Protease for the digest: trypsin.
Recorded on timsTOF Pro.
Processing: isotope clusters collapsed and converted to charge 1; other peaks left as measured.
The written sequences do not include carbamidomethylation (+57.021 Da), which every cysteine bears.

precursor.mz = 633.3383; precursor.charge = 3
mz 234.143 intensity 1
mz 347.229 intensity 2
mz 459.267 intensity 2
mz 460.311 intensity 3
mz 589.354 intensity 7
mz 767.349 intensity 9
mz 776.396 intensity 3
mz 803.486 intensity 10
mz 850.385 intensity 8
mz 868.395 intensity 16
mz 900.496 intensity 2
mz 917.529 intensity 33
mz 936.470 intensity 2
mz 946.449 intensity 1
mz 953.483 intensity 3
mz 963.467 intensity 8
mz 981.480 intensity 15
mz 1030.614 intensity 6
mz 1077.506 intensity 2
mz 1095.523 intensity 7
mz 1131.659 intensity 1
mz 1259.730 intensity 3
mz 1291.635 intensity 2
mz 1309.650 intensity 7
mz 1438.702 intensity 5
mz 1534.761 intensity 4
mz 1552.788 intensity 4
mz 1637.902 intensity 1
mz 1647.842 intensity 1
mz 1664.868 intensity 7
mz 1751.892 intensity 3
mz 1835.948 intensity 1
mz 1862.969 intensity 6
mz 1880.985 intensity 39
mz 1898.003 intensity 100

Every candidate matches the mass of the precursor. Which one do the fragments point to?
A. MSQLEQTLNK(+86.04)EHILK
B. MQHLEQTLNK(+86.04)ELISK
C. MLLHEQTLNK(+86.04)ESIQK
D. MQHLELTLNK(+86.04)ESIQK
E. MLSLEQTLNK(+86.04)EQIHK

B - MQHLEQTLNK(+86.04)ELISK. Compare the matched b and y ions: 1 for A, 19 for B, 1 for C, 2 for D and 1 for E.

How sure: probable
Peak annotations:
m/z 234.143: y2
m/z 347.229: y3
m/z 459.267: y7^2
m/z 460.311: y4
m/z 589.354: y5
m/z 767.349: b6
m/z 776.396: b12^2
m/z 803.486: y6
m/z 850.385: b7-H2O
m/z 868.395: b7
m/z 900.496: y7-NH3
m/z 917.529: y7
m/z 953.483: a8
m/z 963.467: b8-H2O
m/z 981.480: b8
m/z 1030.614: y8
m/z 1077.506: b9-H2O
m/z 1095.523: b9
m/z 1131.659: y9
m/z 1259.730: y10
m/z 1291.635: b10-H2O
m/z 1309.650: b10
m/z 1438.702: b11
m/z 1534.761: b12-NH3
m/z 1647.842: b13-NH3
m/z 1664.868: b13
m/z 1751.892: b14
m/z 1898.003: p